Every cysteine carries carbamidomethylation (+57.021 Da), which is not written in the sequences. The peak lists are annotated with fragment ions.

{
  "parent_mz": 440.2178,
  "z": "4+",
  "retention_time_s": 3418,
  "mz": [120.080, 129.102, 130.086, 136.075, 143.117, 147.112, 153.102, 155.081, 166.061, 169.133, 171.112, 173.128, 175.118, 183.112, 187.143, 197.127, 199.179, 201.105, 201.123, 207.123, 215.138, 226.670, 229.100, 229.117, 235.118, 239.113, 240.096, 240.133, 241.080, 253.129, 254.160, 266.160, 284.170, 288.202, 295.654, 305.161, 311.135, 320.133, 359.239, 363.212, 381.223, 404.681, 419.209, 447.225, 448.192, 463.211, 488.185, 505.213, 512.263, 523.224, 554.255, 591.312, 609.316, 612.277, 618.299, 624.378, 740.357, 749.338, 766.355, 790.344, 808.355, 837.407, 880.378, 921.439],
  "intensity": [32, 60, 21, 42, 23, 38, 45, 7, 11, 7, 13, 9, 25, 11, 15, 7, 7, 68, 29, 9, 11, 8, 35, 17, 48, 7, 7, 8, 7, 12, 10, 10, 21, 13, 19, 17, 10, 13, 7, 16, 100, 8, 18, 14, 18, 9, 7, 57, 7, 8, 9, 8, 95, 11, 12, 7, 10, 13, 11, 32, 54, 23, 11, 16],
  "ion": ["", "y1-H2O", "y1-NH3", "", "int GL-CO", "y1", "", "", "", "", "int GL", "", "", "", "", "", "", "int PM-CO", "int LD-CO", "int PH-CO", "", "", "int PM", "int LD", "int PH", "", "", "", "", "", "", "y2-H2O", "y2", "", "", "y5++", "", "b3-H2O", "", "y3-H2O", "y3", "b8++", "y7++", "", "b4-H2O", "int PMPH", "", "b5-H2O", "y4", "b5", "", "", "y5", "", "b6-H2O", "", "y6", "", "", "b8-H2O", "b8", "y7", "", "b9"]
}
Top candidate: EAHQGLDGLPMPMPHK [0.99]
Formula: C76H120N22O22S2 | Monoisotopic mass: 1756.8389 Da | Precursor error: +1.8 ppm | Share of listed intensity explained: 68% | Bond coverage: 9 of 15 | Protein: Very-long-chain enoyl-CoA reductase (Tecr, A0A5F8MQC8) | Residues: 11-26 | Taxon: Mus musculus | Precursor neutral mass: 1756.842 Da | Order taken from the database: E1-G5, L6-G8

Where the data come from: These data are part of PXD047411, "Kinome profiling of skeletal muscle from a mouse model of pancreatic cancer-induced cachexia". Sampled organism(s): Mus musculus. The sample: strain: C57BL/6J; material: quadriceps muscle; extract: multiplexed kinase inhibitor bead enrichment. Proteolysis: trypsin. Fragment spectra were generated by HCD and measured on Q Exactive HF.